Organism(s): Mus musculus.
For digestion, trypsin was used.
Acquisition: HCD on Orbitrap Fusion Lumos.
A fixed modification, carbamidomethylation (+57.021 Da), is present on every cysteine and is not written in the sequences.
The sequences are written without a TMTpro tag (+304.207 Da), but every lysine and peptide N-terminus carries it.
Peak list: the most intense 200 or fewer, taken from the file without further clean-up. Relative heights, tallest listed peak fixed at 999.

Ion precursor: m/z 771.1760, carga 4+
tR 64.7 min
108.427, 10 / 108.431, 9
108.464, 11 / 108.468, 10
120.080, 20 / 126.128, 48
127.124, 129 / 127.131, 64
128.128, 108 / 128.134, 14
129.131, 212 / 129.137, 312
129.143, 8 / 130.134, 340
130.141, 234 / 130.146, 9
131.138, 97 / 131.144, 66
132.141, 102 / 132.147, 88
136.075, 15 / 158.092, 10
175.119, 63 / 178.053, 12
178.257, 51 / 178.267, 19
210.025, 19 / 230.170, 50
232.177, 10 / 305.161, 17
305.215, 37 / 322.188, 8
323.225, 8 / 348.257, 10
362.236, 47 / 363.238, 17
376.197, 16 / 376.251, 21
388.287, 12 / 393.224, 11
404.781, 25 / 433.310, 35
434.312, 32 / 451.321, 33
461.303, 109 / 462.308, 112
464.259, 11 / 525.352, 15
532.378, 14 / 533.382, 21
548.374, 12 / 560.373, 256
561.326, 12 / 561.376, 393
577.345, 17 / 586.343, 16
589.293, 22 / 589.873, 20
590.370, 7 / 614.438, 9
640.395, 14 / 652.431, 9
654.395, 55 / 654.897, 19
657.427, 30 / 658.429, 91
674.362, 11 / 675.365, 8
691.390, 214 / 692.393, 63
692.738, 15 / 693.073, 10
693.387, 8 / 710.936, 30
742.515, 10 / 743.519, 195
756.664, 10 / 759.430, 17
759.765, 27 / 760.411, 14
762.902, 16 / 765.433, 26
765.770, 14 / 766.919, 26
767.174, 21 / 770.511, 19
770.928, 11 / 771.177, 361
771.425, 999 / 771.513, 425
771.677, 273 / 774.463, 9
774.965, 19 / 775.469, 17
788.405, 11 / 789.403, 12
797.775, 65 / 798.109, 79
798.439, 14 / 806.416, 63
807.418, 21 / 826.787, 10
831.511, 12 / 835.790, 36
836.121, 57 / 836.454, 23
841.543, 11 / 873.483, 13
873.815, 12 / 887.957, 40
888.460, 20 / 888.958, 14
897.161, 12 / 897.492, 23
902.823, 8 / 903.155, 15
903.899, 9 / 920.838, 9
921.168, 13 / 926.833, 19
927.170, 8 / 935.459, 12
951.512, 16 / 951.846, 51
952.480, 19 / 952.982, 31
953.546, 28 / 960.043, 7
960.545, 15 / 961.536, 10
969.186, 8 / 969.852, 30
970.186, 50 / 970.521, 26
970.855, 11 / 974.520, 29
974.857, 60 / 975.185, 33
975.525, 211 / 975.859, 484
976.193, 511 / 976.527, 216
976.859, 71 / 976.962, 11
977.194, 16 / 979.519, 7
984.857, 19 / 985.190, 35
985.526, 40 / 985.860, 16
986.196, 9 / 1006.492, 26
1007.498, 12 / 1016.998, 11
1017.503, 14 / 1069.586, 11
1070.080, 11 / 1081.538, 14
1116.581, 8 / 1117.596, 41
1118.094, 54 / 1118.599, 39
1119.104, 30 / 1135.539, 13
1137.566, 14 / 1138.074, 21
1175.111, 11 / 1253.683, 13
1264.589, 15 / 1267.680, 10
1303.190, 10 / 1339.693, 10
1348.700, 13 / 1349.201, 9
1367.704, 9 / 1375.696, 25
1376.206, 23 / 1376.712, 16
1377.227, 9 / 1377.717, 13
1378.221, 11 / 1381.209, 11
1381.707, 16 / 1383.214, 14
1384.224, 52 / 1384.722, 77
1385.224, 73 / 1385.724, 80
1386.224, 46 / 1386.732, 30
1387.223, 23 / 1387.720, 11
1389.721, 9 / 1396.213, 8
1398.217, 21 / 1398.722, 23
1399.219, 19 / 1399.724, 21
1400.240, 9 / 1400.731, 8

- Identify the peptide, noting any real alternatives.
  AKLQEEIQLREEAEN[Deamidated]NLAAFR
Estimated confidence: 99%

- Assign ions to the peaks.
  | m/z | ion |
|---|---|
| 771.425 | precursor^4+ iso1 |
| 771.177 | precursor^4+ |
| 130.134 | tag reporter |
| 129.137 | tag reporter |
| 771.677 | precursor^4+ iso2 |
| 130.141 | tag reporter |
| 691.390 | y6 |
| 129.131 | tag reporter |
| 127.124 | tag reporter |
| 128.128 | tag reporter |
| 132.141 | tag reporter |
| 131.138 | tag reporter |
| 132.147 | tag reporter |
| 798.109 | b15^3+ iso1 |
| 131.144 | tag reporter |
| 797.775 | b15^3+ |
| 127.131 | tag reporter |
| 175.119 | y1 |
| 692.393 | y6 iso1 |
| 806.416 | y7 |
| 836.121 | b16^3+ iso1 |
| 654.395 | b6^2+ |
| 126.128 | tag reporter |
| 887.957 | y15^2+ |
| 305.215 | cleaved tag |
| 835.790 | b16^3+ |
| 952.982 | y16^2+ iso1 |
| 710.936 | b7^2+ |
| 759.765 | b14^3+ iso1 |
| 766.919 | precursor-NH3^4+ |
| 1006.492 | y9 |
| 404.781 | b2^2+ |
| 836.454 | b16^3+ iso2 |
| 897.492 | b18^3+ iso1 |
| 807.418 | y7 iso1 |
| 767.174 | precursor-NH3^4+ iso1 |
| 376.251 | b1 |
| 1138.074 | y19^2+ iso1 |
| 589.873 | b5^2+ |
| 888.460 | y15^2+ iso1 |
| 120.080 | imm F |
| 774.965 | b8^2+ |
| 654.897 | b6^2+ iso1 |
| 952.480 | y16^2+ |
| 305.161 | y2-NH3 |
| 775.469 | b8^2+ iso1 |
| 577.345 | y5 |
| 759.430 | b14^3+ |
| 376.197 | y3-NH3 |
| 692.738 | b12^3+ |
| 1264.589 | y11 |
| 525.352 | b4^2+ |
| 903.155 | y20^3+ iso1 |
| 128.134 | tag reporter |
| 798.439 | b15^3+ iso2 |
| 1137.566 | y19^2+ |
| 1017.503 | y17^2+ iso1 |
| 888.958 | y15^2+ iso2 |
| 921.168 | b19^3+ iso1 |
| 873.483 | b17^3+ |
| 1135.539 | y10 |
| 1007.498 | y9 iso1 |
| 935.459 | y8 |
| 897.161 | b18^3+ |
| 831.511 | b9^2+ |
| 873.815 | b17^3+ iso1 |
| 393.224 | y3 |
| 1016.998 | y17^2+ |
| 464.259 | y4 |
| 674.362 | y6-NH3 |
| 158.092 | y1-NH3 |
| 693.073 | b12^3+ iso1 |
| 348.257 | a1 |
| 920.838 | b19^3+ |
| 130.146 | tag reporter |
| 675.365 | y6-NH3 iso1 |
| 902.823 | y20^3+ |
| 129.143 | tag reporter |
| 322.188 | y2 |
| 590.370 | b5^2+ iso1 |

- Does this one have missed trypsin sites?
  Missed after K2 and R10; count 2.

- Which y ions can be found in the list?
  y1, y2, y3, y4, y5, y6, y7, y8, y9, y10, y11, y15, y16, y17, y19 and y20.

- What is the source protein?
  Desmin (Des, P31001), residues 191 to 211.